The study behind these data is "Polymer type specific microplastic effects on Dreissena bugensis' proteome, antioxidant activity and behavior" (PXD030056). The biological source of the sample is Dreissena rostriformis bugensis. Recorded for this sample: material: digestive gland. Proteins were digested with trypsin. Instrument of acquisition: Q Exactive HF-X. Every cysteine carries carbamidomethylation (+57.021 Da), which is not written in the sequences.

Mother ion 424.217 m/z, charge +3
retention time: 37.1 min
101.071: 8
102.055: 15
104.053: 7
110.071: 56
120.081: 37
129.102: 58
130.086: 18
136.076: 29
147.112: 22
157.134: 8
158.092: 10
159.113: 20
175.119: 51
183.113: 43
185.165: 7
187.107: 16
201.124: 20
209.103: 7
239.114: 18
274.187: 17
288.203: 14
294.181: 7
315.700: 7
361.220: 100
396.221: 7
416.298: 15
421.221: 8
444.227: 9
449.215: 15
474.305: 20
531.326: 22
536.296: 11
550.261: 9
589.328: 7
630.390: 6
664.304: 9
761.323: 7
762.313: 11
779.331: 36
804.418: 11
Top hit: EVTHTNDLSVR [0.99]
Chemical formula: C52H87N17O20 | Monoisotopic mass: 1269.6313 Da | Matched intensity: 54% | Bonds covered: 6 of 10 | Precursor neutral mass: 1269.629 Da | Order not shown by the fragments: E1-H4, T5-N6
Fragment ions:
* 175.119 = y1
* 274.187 = y2
* 361.220 = y3
* 474.305 = y4
* 589.328 = y5
* 804.418 = y7
* 158.092 = y1-NH3
* 449.215 = b4-H2O
* 550.261 = b5-H2O
* 664.304 = b6-H2O
* 779.331 = b7-H2O
* 102.055 = a1
* 201.124 = a2
* 159.113 = int SV-CO
* 187.107 = int SV
* 239.114 = int TH
* 110.071 = immonium H